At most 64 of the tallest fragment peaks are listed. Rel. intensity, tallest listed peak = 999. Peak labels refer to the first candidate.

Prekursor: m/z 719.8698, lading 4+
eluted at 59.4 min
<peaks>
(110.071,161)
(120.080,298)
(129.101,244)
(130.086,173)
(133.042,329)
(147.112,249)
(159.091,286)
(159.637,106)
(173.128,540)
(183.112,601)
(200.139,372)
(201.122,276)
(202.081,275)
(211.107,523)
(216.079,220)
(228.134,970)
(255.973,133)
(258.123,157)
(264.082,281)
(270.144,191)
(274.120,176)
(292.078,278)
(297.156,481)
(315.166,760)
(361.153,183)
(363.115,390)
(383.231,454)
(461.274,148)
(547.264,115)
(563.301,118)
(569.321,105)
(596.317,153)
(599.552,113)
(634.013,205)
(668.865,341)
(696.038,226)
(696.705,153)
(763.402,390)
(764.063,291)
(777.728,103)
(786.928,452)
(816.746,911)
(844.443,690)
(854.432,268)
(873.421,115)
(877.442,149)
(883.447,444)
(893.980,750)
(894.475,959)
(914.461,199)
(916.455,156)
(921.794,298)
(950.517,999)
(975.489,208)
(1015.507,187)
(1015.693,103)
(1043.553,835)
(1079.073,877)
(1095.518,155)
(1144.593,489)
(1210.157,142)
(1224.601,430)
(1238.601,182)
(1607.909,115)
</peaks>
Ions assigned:
mz,ion
147.112,y1 +K
461.274,y4 +SNL
668.865,y12(2+)
786.928,y14(2+) +HV
844.443,y15(2+) +D
563.301,y15(3+)
893.980,y16(2+) +V
596.317,y16(3+)
950.517,y17(2+) +L
634.013,y17(3+)
1043.553,y18(2+) +W
696.038,y18(3+)
1079.073,y19(2+) +A
1144.593,y20(2+) +M
763.402,y20(3+)
1224.601,y21(2+) +C[Carbamidomethyl]
816.746,y21(3+)
854.432,y22(3+) +L
883.447,y23(3+) +S
228.134,b2 +LN
315.166,b3 +S
129.101,y1-H2O
130.086,y1-NH3
211.107,b2-NH3
297.156,b3-H2O
200.139,a2
173.128,internal SL-CO
183.112,internal SL-H2O
201.122,internal SL
202.081,internal NS
258.123,internal AW
264.082,internal C[Carbamidomethyl]M-CO
274.120,internal LC[Carbamidomethyl]
292.078,internal C[Carbamidomethyl]M
361.153,internal SLC[Carbamidomethyl]
363.115,internal C[Carbamidomethyl]MA
110.071,imm. H
133.042,imm. C(cam)
159.091,imm. W
894.475,y16(2+) iso1
Rank 1: LNSLC[Carbamidomethyl]MAWLVDHVYAIREAATSNLK isolated at M+1 (high)
Modifications: carbamidomethylation on C5
Calculated monoisotopic mass: 2874.4521 Da
Matched intensity: 80%
Bond coverage: 13 of 24
Taxon: Homo sapiens
Measured neutral mass: 2875.450 Da (M+1 peak)
Residues the ladder does not order: L1-N2, H12-V13, Y14-T21, S22-L24

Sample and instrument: Material from Homo sapiens was analysed. The peptides come from proteins digested with trypsin. Fragmentation type: HCD.